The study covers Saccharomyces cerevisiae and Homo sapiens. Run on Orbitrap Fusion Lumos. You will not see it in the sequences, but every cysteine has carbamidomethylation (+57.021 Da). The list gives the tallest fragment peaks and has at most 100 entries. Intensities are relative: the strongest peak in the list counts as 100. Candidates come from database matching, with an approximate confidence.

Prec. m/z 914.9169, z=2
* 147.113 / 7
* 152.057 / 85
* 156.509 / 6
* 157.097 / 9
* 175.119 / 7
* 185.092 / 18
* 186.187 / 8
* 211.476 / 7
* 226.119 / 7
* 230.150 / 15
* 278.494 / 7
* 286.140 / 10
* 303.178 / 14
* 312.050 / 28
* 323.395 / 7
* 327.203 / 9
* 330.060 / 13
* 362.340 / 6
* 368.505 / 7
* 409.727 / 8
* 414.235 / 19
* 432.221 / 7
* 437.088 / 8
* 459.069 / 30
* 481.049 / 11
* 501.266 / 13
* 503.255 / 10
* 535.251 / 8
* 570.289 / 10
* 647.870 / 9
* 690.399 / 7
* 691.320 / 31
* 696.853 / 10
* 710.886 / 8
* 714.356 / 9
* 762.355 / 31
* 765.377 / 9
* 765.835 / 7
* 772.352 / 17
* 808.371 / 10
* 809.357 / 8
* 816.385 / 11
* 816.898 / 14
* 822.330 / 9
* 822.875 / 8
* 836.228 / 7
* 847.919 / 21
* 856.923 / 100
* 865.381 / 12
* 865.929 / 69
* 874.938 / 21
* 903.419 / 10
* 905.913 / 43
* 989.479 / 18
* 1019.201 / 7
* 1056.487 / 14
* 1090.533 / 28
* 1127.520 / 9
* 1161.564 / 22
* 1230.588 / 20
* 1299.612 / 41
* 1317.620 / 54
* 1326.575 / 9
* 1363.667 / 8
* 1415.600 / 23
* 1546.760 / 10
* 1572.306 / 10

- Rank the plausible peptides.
  SPTKSS(+79.97)ATNLAGMAEGAR
Chance of being right: 98%
Other candidates: none

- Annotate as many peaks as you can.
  {"865.929": "p-H3PO4^2+", "1317.620": "y14-H3PO4", "905.913": "p-H2O^2+", "691.320": "y7", "762.355": "y8", "1090.533": "y11", "1415.600": "y14", "1161.564": "y12", "1230.588": "y13-H3PO4", "414.235": "b4", "989.479": "y10", "185.092": "b2", "772.352": "y15^2+", "230.150": "internal TK", "303.178": "y3", "501.266": "b5", "286.140": "b3", "570.289": "b6-H3PO4", "1546.760": "y16-H3PO4", "503.255": "y5", "1326.575": "b13", "157.097": "a2", "327.203": "internal PTK", "822.875": "y16^2+", "175.119": "y1", "432.221": "y4"}